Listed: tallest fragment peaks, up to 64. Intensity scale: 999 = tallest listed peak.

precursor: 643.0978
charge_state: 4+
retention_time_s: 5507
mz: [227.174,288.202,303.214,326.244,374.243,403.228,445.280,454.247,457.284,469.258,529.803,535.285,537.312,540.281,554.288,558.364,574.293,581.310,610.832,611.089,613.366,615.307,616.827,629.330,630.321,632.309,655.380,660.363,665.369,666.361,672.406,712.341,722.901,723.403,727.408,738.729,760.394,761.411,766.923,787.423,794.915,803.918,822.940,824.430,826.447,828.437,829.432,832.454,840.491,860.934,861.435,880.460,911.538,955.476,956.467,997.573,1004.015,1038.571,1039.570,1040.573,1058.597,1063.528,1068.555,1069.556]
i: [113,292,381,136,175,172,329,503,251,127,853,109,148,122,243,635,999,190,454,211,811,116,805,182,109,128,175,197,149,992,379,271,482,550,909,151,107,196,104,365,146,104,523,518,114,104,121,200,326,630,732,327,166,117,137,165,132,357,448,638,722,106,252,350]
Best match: EVKKPEVDAQ(+0.98)LVAESIASQ(+0.98)LEKR (almost certain)
PTMs: deamidation on Q10 and deamidation on Q19; Molecular formula: C111H189N29O40; Error: -1.0 ppm; Share of listed intensity explained: 34%; Order not shown by the fragments: E1-V7, E14-I16, S18-L20, K22-R23
Annotation:
- y2, 303.214
- y6, 761.411
- y7, 832.454
- y10²⁺, 581.310
- y11²⁺, 616.827
- y12²⁺, 666.361
- y13²⁺, 722.901
- y14²⁺, 787.423
- y15²⁺, 822.940
- y16²⁺, 880.460
- b20²⁺, 1069.556
- b8-H2O²⁺, 454.247
- b10-H2O²⁺, 554.288
- b11-H2O²⁺, 610.832
- b12-H2O²⁺, 660.363
- b14-H2O²⁺, 760.394
- b15-H2O²⁺, 803.918
- b19-H2O²⁺, 1004.015
- y13²⁺ isotope, 723.403

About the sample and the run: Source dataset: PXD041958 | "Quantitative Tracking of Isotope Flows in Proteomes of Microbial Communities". Sample details: organism: acid mine drainage microbial community; material: biofilm; time: time point 0; setting: laboratory bioreactor, 40 °C, aerobic. Peptides were generated by digestion with trypsin. The measurements used LTQ Orbitrap Velos as the mass spectrometer and CID for fragmentation.